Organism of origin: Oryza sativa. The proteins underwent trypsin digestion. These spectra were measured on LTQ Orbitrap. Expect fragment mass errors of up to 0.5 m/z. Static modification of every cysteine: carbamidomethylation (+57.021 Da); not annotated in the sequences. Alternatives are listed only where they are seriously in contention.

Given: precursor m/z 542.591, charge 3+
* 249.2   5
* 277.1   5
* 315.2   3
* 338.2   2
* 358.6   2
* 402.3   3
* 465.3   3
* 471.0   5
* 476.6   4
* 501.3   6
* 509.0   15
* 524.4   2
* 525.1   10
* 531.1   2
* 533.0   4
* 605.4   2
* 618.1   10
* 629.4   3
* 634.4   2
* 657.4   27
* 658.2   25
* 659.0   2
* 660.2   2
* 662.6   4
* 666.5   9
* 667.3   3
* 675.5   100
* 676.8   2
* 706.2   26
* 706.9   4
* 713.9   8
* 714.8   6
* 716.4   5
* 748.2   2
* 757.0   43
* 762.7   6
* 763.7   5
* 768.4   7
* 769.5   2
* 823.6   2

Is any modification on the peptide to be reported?
No reportable modification.

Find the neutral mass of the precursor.
Neutral mass: 1624.751 Da; formula: (m/z − 1.00728) × 3.

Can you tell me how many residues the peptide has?
12 amino acid residues.

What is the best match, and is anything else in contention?
IYDNKFESQYYR (prob. 99%)

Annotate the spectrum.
{"338.2": "y2", "501.3": "y3", "629.4": "y4", "716.4": "y5", "618.1": "y9(2+)", "675.5": "y10(2+)", "757.0": "y11(2+)", "277.1": "b2", "634.4": "b5", "666.5": "y10-18(2+)", "249.2": "a2"}

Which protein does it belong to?
Tripeptidyl-peptidase 2 (TPP2, Q6ESI7), residues 949 to 960 (shared; other genes: 2).

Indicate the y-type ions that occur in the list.
y2, y3, y4, y5, y9, y10 and y11.